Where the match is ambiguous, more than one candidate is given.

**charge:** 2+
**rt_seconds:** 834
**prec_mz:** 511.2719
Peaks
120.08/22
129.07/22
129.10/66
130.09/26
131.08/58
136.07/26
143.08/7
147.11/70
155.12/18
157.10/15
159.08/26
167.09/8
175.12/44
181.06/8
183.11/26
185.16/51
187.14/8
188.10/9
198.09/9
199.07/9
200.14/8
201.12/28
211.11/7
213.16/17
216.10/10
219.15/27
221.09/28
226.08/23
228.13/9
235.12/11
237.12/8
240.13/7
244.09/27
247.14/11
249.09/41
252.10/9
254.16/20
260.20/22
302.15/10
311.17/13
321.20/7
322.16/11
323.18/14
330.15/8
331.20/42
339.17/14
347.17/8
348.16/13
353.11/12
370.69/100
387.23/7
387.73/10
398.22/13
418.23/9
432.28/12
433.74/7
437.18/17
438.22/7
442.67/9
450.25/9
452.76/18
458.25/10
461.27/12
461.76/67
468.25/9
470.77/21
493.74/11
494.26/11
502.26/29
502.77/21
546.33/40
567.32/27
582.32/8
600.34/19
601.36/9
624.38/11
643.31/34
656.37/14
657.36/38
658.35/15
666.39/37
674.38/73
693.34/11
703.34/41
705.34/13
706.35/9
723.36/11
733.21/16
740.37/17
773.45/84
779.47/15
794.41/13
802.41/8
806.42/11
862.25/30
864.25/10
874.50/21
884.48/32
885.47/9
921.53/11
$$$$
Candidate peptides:
1. M(+15.99)TVQNTALK - 99%
PTMs: oxidation on M1 | Elemental formula: C42H76N12O15S | Theoretical neutral mass: 1020.5274 Da | Cleavages seen: 7 of 8 | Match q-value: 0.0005 | From protein: CED-5 (ced-5, G5EEN3) | Location: 779-787 | Taxon: Caenorhabditis elegans | Residues the ladder does not order: T6-A7
What each peak is:
129.10 y1-H2O
130.09 y1-NH3
147.11 y1
221.09 a2
249.09 b2
260.20 y2
330.15 b3-H2O
348.16 b3
387.23 y7++
432.28 y4
502.26 precursor-H2O++
546.33 y5
656.37 y6-H2O
657.36 y6-NH3
674.38 y6
773.45 y7
874.50 y8

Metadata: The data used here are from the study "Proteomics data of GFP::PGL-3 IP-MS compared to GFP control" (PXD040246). Species of origin: Caenorhabditis elegans. Experimental condition: material: embryos; treatment: heat stress (26 °C); extract: GFP-Trap immunoprecipitation. Protease: trypsin. Spectra from Orbitrap Exploris 480, fragmentation method HCD.